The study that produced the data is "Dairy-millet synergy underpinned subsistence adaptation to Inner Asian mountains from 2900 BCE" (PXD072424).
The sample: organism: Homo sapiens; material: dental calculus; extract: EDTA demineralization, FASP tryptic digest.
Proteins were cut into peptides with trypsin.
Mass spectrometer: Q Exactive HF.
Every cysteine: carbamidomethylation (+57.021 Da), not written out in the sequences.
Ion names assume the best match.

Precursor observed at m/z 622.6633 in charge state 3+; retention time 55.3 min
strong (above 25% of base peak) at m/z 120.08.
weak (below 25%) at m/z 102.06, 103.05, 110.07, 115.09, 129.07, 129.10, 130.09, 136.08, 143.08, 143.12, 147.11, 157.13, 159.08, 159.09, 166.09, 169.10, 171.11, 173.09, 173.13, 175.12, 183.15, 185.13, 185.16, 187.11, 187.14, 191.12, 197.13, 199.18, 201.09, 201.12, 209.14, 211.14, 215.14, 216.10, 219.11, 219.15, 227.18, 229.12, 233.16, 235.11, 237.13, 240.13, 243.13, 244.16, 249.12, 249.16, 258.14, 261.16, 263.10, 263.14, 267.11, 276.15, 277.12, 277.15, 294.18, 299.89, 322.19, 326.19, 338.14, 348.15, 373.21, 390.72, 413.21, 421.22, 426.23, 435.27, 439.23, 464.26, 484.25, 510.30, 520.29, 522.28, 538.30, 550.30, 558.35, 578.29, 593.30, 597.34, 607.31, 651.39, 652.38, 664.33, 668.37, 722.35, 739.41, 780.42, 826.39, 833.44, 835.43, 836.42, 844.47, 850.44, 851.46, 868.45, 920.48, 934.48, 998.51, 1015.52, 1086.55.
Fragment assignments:
102.06: immonium E
110.07: immonium H
115.09: int. AA-CO
120.08: immonium F
129.10: y1-H2O
130.09: y1-NH3
143.08: int. AA
147.11: y1
157.13: int. AL-CO
173.09: int. EA-CO
173.13: int. VT-CO
185.13: int. AL
191.12: int. AF-CO
201.09: int. EA
201.12: int. VT
209.14: a2
215.14: int. LE-CO
219.11: int. AF
237.13: b2
243.13: int. LE
249.12: int. FE-CO
258.14: y2-H2O
267.11: int. HE
276.15: y2
277.12: int. FE
322.19: int. LAH
326.19: b6++
338.14: int. AHE
348.15: int. EAF
390.72: b7++
413.21: y3
421.22: b4-H2O
426.23: b8++
439.23: b4
484.25: y4
510.30: a5
520.29: b5-H2O
538.30: b5
597.34: y5
651.39: b6
668.37: y6
739.41: y7
780.42: b7
833.44: b8-H2O
850.44: y8-H2O
851.46: b8
868.45: y8
1015.52: y9
1086.55: y10
Top candidate: HVTTVLEAFEAALAHEK
Estimated probability: 99%
Mods: none | Molecular formula: C84H132N22O26 | Matched intensity: 69% | Neutral mass: 1864.968 Da